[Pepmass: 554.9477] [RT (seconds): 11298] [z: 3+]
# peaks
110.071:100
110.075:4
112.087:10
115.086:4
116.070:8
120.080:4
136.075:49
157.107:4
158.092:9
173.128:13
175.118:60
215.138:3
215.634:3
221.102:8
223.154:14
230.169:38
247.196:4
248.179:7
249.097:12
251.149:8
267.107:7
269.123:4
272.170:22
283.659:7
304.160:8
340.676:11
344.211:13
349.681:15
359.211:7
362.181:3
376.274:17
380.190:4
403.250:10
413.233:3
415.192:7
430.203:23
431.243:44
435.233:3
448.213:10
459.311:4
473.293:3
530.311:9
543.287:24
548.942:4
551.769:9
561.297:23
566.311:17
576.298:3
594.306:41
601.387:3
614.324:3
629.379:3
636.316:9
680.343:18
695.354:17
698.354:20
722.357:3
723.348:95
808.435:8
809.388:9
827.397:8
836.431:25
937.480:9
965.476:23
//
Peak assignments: -
Best hit: no confident match
Precursor neutral mass: 1661.821 Da

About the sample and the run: The sample was taken from Chlamydomonas reinhardtii. Conditions of this sample: method: TMT 6-plex, Q Exactive Plus. Proteins were proteolysed with trypsin. Note that fragmentation was by HCD.